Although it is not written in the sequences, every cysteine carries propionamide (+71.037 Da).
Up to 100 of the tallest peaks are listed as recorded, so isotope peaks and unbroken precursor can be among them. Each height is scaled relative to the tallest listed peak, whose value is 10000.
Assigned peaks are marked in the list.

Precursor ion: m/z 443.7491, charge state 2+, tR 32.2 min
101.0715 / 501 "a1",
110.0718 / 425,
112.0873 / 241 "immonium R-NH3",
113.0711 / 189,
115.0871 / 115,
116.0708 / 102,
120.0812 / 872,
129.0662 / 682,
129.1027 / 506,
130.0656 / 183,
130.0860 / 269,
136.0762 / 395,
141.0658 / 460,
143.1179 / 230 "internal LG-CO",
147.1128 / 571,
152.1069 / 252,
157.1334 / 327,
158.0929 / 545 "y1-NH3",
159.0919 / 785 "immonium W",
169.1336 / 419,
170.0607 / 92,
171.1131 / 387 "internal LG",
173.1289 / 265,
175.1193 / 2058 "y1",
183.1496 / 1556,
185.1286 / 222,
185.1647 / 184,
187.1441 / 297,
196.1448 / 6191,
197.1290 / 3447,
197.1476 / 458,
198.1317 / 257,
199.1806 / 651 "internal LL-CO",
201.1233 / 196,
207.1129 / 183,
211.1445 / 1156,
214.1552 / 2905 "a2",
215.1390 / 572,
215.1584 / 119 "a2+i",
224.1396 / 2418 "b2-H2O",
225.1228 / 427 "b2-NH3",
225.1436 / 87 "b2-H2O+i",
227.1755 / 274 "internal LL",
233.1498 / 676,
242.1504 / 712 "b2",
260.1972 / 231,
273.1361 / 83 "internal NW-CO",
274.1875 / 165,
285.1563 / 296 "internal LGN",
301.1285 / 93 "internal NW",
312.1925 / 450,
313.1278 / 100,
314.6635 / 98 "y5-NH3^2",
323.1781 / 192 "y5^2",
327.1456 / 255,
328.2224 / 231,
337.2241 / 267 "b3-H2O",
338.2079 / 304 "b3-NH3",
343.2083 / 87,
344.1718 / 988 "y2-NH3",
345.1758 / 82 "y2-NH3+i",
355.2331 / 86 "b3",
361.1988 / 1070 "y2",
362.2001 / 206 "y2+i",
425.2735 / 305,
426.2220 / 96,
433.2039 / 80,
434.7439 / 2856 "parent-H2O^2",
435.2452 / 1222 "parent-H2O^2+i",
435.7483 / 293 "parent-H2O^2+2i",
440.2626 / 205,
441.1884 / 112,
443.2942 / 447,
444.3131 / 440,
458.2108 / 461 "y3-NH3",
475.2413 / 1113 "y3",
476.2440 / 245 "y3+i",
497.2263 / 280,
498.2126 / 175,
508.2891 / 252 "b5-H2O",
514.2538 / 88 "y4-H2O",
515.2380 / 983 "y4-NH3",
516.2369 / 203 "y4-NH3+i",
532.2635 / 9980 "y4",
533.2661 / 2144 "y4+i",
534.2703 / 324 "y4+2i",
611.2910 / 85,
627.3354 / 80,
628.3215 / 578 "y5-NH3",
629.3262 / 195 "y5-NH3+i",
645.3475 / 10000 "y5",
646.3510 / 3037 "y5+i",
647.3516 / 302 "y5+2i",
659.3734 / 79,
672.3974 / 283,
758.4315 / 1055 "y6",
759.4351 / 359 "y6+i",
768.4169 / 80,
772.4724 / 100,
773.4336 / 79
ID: QLLGNWR, 99%
PTMs: none
Elemental formula: C40H63N13O10
Calculated monoisotopic mass: 885.4821 Da
Mass error: +1.8 ppm
Neutral mass: 885.484 Da

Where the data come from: Enzymatic digestion was performed using trypsin. Instrument | Q Exactive.